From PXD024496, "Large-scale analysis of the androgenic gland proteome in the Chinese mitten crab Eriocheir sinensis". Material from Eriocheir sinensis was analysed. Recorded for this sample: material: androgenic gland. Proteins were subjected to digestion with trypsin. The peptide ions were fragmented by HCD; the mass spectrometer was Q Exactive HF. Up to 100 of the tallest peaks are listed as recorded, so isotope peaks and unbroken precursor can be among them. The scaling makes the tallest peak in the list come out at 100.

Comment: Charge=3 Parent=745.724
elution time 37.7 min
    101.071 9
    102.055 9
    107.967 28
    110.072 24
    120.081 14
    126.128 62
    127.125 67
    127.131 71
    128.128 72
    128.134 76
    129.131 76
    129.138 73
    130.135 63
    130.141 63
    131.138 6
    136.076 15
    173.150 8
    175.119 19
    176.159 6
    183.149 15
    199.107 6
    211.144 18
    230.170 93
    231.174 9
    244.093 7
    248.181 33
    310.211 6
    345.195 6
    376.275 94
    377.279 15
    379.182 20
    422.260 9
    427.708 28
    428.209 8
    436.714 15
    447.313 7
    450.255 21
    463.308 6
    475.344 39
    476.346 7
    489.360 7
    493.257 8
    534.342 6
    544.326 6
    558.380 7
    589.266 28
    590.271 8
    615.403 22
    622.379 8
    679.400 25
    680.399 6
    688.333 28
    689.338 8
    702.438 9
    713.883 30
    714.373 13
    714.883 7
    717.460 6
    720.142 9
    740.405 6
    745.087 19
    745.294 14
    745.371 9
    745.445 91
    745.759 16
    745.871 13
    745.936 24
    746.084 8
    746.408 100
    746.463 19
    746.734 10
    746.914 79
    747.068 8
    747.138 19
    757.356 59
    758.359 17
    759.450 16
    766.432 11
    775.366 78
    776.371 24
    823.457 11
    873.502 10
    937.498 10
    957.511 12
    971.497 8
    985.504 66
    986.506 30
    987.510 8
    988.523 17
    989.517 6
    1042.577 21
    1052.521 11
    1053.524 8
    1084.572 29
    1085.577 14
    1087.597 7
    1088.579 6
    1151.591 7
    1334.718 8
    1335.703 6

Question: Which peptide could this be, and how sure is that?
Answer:
#1 (tmt)-DEDVSPLVVDNGSGM(ox)VK(tmt) 99%

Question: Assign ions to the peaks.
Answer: 102.055 imm(E), 126.128 reporter, 127.125 reporter, 127.131 reporter, 128.128 reporter, 128.134 reporter, 129.131 reporter, 129.138 reporter, 130.135 reporter, 130.141 reporter, 131.138 reporter, 230.170 intact tag, 231.174 intact tag 13C, 310.211 internal PLV, 345.195 b1, 376.275 y1, 377.279 y1 13C, 475.344 y2, 476.346 y2 13C, 558.380 y3-CH4SO, 589.266 b3, 590.271 b3 13C, 615.403 y4-CH4SO, 622.379 y3, 679.400 y4, 680.399 y4 13C, 688.333 b4, 689.338 b4 13C, 702.438 y5-CH4SO, 757.356 b5-H2O, 758.359 b5-H2O 13C, 759.450 y6-CH4SO, 766.432 y5, 775.366 b5, 776.371 b5 13C, 823.457 y6, 873.502 y7-CH4SO, 937.498 y7, 957.511 a7, 985.504 b7, 986.506 b7 13C, 987.510 b7 13C2, 988.523 y8-CH4SO, 1052.521 y8, 1053.524 y8 13C, 1084.572 b8, 1085.577 b8 13C, 1087.597 y9-CH4SO, 1151.591 y9